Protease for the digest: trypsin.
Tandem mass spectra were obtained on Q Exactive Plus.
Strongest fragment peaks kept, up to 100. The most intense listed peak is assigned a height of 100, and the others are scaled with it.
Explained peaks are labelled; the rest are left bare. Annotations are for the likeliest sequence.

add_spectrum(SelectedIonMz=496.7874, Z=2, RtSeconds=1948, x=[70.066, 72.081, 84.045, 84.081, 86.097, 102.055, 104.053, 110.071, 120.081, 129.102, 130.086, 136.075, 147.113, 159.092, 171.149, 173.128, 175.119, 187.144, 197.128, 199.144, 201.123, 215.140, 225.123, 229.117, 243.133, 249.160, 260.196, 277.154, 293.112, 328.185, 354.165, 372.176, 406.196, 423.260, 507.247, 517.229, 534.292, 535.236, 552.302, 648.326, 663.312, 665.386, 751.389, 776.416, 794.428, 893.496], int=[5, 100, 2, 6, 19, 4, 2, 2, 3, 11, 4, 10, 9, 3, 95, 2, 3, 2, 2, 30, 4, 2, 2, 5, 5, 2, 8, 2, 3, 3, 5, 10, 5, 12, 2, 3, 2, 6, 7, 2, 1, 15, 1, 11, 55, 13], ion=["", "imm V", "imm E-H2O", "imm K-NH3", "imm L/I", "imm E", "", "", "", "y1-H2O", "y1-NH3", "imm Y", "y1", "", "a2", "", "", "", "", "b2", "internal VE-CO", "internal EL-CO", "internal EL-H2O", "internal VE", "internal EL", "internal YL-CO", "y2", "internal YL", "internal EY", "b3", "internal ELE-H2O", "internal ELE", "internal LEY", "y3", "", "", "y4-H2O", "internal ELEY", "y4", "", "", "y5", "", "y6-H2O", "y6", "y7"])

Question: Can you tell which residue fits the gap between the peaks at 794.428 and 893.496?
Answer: Observed difference: 99.068. Matching residue: valine (V). Residue mass: 99.068.

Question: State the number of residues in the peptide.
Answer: Peptide length = 8 residues.

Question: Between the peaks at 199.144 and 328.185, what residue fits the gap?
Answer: The distance between the peaks is 129.041, which fits the residue mass of glutamate (E), 129.043.

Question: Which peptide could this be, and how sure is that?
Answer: VVELEYLK (prob. 99%)

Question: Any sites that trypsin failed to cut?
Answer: None present.

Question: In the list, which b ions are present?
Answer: b2 and b3.

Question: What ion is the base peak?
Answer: The ion imm V accounts for m/z 72.081: the immonium ion of valine.